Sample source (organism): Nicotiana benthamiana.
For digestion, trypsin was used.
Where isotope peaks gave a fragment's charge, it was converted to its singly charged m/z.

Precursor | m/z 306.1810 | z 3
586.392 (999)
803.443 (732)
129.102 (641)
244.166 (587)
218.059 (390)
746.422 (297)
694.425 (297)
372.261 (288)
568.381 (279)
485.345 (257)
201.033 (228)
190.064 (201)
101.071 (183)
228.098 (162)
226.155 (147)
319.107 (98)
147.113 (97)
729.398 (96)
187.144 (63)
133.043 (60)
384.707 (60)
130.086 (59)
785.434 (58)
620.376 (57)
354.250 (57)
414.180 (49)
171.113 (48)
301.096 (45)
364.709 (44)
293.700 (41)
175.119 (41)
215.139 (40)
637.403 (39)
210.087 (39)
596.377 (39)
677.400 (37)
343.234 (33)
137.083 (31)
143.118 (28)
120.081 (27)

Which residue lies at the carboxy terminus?
K, that is, lysine.

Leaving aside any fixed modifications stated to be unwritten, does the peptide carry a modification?
Yes, it bears carbamidomethylation on C3.

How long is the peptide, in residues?
8 residues.

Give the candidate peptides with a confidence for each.
LGC(cam)TIKPK (99%)

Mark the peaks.
586.392 (y5) | 803.443 (y7) | 129.102 (y1-H2O) | 244.166 (y2) | 218.059 (int GC(cam)) | 746.422 (y6) | 372.261 (y3) | 568.381 (y5-H2O) | 485.345 (y4) | 190.064 (int GC(cam)-CO) | 226.155 (y2-H2O) | 319.107 (int GC(cam)T) | 147.113 (y1) | 729.398 (y6-NH3) | 187.144 (int TI-CO) | 133.043 (imm(C(cam))) | 130.086 (y1-NH3) | 785.434 (y7-H2O) | 354.250 (y3-H2O) | 414.180 (b4-H2O) | 171.113 (b2) | 301.096 (int GC(cam)T-H2O) | 364.709 (y6-H2O++) | 293.700 (y5++) | 215.139 (int TI) | 343.234 (int TIK) | 143.118 (a2)

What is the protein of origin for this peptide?
Ribulose bisphosphate carboxylase large chain (rbcL, Q3C1J4, Nicotiana sylvestris), residues 170 to 177; it is shared, with other genes numbering 1.

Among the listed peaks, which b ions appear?
b2.

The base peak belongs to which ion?
The peak at m/z 586.392 belongs to y5, i.e. the last 5 residues (TIKPK), charge 1+.

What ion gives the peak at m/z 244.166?
Peak m/z 244.166 -> y2: the last 2 residues (PK), charge 1+.